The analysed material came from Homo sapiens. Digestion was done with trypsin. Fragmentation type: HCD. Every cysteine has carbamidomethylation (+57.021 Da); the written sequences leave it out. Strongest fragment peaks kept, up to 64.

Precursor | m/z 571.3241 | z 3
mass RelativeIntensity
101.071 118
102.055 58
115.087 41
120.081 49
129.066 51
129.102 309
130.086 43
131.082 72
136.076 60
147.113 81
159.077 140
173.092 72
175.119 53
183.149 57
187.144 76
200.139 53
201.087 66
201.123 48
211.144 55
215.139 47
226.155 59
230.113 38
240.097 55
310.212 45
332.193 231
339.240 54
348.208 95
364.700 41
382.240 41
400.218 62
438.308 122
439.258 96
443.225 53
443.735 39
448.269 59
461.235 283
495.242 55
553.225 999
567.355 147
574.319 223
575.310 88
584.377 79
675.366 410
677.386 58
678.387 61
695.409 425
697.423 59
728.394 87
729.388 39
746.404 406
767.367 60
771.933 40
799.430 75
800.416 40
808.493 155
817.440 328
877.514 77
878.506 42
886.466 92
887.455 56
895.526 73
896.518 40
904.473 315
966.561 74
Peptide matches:
- KPIVEQLSAATIEGQK (prob. 0.99)
PTMs: none; Elemental formula: C75H130N20O25; Monoisotopic mass: 1710.9516 Da; Mass error: -0.7 ppm; Share of listed intensity explained: 73%; Taxon: Homo sapiens; Neutral mass: 1710.950 Da; Order taken from the database: K1-P2, G14-Q15
Interpreted peaks:
  101.071 imm. Q
  102.055 imm. E
  129.102 y1-H2O
  130.086 y1-NH3
  131.082 SA-CO internal
  147.113 y1
  159.077 SA internal
  173.092 AT internal
  187.144 TI-CO internal
  201.123 LS internal
  211.144 b4-NH3++
  215.139 TI internal
  226.155 b2
  230.113 SAA internal
  310.212 PIV internal
  332.193 y3
  339.240 b3
  348.208 b6++
  364.700 y7-H2O++
  400.218 y8-H2O++
  438.308 b4
  439.258 b8-H2O++
  443.225 y4-H2O
  443.735 y9-H2O++
  448.269 b8++
  461.235 y4
  567.355 b5
  574.319 y5
  675.366 y6
  678.387 b6-NH3
  695.409 b6
  728.394 y7-H2O
  746.404 y7
  799.430 y8-H2O
  800.416 y8-NH3
  808.493 b7
  817.440 y8
  877.514 b8-H2O
  878.506 b8-NH3
  886.466 y9-H2O
  887.455 y9-NH3
  895.526 b8
  904.473 y9
  966.561 b9